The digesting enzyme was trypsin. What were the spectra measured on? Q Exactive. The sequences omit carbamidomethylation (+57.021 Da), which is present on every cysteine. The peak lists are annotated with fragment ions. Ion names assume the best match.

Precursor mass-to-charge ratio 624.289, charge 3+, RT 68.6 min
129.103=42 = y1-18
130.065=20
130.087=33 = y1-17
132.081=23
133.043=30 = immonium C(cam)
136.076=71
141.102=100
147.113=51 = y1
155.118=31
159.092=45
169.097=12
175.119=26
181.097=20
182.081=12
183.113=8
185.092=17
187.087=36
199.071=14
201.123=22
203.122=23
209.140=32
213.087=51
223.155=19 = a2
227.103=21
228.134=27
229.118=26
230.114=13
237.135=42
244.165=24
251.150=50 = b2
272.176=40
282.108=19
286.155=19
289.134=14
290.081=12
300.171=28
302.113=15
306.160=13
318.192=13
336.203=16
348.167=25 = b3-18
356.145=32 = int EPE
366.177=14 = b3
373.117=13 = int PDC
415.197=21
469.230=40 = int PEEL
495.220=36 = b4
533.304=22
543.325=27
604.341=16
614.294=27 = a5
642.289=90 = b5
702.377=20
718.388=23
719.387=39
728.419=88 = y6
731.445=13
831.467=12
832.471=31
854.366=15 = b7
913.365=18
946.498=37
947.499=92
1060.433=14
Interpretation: HLDEFPDCEPEELIK
Certainty: 99%
Alternatives: nothing close
Formula: C82H123N19O29S
Calculated mass: 1869.8455 Da
Bond coverage: 7 of 14
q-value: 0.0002
Observed mass: 1869.845 Da
Residues the ladder does not order: H1-L2, P6-D7, C8-E9, P10-I14